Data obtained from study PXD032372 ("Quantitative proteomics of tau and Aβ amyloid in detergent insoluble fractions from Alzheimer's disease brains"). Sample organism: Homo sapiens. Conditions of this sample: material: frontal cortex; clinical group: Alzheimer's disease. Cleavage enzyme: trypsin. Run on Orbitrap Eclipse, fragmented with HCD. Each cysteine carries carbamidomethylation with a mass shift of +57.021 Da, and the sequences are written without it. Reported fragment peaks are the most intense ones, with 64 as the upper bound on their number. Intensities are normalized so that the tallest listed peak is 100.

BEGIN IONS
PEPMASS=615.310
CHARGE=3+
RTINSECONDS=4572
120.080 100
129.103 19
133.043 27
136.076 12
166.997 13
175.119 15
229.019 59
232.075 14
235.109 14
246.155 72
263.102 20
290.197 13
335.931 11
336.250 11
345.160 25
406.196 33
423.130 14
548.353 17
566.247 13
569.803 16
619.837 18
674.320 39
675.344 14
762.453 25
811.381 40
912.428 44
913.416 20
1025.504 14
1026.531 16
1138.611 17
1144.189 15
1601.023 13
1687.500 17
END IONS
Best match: FDCAIVLLTHGANADAR, probability 99%
Mods: only the fixed ones | Calculated monoisotopic mass: 1842.9047 Da | Bond coverage: 9 of 16 | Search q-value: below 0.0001 | Species: Homo sapiens | Residues whose order the peaks leave open: F1-D2, A4-V6, G11-D15
Marked peaks:
- 120.080: imm F
- 133.043: imm C(cam)
- 175.119: y1
- 232.075: internal-CA
- 235.109: a2
- 246.155: y2
- 263.102: b2
- 345.160: internal-CAI
- 406.196: y8++
- 423.130: b3
- 569.803: y11++
- 674.320: y7
- 811.381: y8
- 912.428: y9
- 1025.504: y10